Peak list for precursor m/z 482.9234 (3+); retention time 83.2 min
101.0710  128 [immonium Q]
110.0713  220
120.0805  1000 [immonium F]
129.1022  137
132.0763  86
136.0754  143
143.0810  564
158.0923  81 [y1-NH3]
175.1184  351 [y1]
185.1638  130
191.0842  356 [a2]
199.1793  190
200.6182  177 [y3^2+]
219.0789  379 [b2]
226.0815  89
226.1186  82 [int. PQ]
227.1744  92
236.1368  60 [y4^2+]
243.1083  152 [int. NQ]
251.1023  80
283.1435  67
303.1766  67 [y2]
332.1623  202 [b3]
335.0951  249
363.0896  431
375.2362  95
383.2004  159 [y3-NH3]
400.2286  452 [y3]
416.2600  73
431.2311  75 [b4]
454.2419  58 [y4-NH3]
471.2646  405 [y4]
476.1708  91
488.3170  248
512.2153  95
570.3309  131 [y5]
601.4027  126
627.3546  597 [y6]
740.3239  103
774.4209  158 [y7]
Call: SMLVNQFGVAPQR [almost certain, 99%]
Chemical formula: C63H103N19O18S; Mass error: +2.4 ppm; Explained intensity: 61%; Bond coverage: 10 of 12

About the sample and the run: Protease: trypsin. Spectra were recorded on Q Exactive using HCD fragmentation.